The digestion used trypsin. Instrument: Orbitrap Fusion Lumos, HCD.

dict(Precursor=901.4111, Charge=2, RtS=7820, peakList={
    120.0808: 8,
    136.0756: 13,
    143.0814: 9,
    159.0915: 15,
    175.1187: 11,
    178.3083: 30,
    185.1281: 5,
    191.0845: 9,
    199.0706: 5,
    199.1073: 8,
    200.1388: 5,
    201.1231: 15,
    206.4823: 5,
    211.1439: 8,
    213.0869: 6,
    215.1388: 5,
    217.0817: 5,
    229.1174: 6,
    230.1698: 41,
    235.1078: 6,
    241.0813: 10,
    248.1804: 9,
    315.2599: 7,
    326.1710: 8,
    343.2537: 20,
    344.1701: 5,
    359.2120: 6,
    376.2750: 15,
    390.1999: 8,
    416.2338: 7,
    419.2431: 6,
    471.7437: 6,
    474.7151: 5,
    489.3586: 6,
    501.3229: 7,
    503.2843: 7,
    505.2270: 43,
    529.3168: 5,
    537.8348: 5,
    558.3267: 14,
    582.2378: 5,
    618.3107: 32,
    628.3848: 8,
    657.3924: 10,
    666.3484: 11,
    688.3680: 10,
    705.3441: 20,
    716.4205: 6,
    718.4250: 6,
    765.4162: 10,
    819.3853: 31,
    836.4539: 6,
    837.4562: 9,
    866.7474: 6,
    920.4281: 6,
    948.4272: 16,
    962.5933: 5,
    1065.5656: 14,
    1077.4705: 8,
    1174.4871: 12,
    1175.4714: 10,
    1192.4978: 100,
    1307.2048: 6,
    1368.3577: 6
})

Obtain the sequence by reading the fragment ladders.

Since the precursor at m/z 901.4111 has charge 2+, its neutral mass is 1800.808 Da.

The b series is read from the N-terminus and starts from a proton (1.007):
b1 390.1999: +389.1926 = C(+57.02) with the terminal +229.16
b2 505.2270: +115.0271 = D
b3 618.3107: +113.0837 = L/I
b4 705.3441: +87.0334 = S
b5 819.3853: +114.0412 = N
b6 948.4272: +129.0419 = E
b7 1077.4705: +129.0433 = E
b8 1192.4978: +115.0273 = D
The gap from the last b ion to the whole peptide (MH+, less water) is 591.31, which corresponds to a stretch of undetermined residues

Combined: [TMT6plex]-C[Carbamidomethyl]DLSNEED(591.31 Da). These steps give only the mass of each gap. Any L could be I.

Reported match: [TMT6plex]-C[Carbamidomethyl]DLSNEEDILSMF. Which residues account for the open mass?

ILSMF weighs 591.309, for the gap of 591.31.
Its calculated mass is 1800.811 Da, and the precursor gives 1800.808.

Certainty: confident, 99%
Assigned peaks: F immonium at 120.0808, whole tag at 230.1698, b1 at 390.1999, b2 at 505.2270, b3 at 618.3107, b4 at 705.3441, b5 at 819.3853, a6 at 920.4281, b6 at 948.4272, b7 at 1077.4705, b8-18 at 1174.4871, b8-17 at 1175.4714, b8 at 1192.4978